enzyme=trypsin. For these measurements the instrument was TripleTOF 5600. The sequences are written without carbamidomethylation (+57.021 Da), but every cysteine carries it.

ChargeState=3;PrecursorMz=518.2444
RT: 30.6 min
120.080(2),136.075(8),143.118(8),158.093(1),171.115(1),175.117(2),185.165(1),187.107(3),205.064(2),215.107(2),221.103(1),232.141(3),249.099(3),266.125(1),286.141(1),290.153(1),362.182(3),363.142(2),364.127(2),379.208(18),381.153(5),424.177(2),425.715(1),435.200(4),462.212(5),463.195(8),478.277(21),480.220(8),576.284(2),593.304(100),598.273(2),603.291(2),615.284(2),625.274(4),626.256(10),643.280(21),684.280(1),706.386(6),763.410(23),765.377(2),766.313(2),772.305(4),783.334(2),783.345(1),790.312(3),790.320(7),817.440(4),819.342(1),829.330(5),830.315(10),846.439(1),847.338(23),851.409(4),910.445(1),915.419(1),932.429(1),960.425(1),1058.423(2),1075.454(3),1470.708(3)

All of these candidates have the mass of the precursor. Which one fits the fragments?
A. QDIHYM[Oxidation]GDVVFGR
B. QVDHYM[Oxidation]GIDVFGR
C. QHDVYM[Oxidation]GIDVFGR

Option: C; peptide: QHDVYM[Oxidation]GIDVFGR. Matched b and y ion counts: 5 for A, 15 for B and 17 for C.

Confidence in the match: very high, 99%
Peak labels: 120.080 -> immonium F, 136.075 -> immonium Y, 143.118 -> GI-CO internal, 158.093 -> y1-NH3, 171.115 -> GI internal, 175.117 -> y1, 205.064 -> M[Oxidation]G internal, 232.141 -> y2, 249.099 -> b2-NH3, 266.125 -> b2, 286.141 -> GID internal, 362.182 -> y3-NH3, 363.142 -> b3-H2O, 364.127 -> b3-NH3, 379.208 -> y3, 381.153 -> b3, 424.177 -> b7^2, 462.212 -> b4-H2O, 463.195 -> b4-NH3, 478.277 -> y4, 480.220 -> b4, 576.284 -> y5-NH3, 593.304 -> y5, 615.284 -> a5, 625.274 -> b5-H2O, 626.256 -> b5-NH3, 643.280 -> b5, 706.386 -> y6, 763.410 -> y7, 772.305 -> b6-H2O, 783.345 -> b7-CH4SO, 790.320 -> b6, 819.342 -> a7, 829.330 -> b7-H2O, 830.315 -> b7-NH3, 847.338 -> b7, 910.445 -> y8, 932.429 -> a8, 960.425 -> b8, 1058.423 -> b9-NH3, 1075.454 -> b9